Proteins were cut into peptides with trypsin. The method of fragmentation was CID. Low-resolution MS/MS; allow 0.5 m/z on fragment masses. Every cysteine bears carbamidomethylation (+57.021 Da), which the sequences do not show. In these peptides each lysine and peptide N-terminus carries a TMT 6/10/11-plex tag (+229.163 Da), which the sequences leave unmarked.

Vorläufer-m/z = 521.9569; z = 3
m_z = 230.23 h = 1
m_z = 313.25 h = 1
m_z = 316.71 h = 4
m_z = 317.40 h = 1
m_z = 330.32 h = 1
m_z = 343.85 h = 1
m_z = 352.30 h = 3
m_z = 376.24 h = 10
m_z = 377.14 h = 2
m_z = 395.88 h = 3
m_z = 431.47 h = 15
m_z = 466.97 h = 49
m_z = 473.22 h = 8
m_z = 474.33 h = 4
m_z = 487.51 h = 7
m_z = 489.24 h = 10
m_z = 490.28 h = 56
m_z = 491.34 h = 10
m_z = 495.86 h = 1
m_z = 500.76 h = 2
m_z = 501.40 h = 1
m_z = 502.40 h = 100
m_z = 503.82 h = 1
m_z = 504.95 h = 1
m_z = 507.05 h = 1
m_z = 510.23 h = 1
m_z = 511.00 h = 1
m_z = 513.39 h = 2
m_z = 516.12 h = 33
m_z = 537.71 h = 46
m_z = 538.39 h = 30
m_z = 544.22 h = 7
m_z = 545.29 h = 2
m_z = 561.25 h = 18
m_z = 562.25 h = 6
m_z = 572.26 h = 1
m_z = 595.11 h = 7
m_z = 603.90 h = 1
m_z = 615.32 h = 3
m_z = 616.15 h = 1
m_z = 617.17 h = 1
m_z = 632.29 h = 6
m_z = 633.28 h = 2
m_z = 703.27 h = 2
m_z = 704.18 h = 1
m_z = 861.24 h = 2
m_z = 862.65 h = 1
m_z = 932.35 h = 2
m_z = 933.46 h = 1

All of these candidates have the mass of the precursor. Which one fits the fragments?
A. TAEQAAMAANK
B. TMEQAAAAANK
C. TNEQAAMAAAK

Choose B, TMEQAAAAANK.

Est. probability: 99%
Explained peaks:
316.71 y4^2+
352.30 y5^2+
376.24 y1
377.14 y1 isotope
395.88 b5^2+
431.47 b6^2+
466.97 b7^2+
473.22 y2-17
490.28 y2
491.34 y2 isotope
502.40 b8^2+
516.12 prec-18^3+
537.71 b9^2+
544.22 y3-17
545.29 y3-17 isotope
561.25 y3
562.25 y3 isotope
615.32 y4-17
616.15 y4-17 isotope
632.29 y4
633.28 y4 isotope
703.27 y5
861.24 b6
932.35 b7
933.46 b7 isotope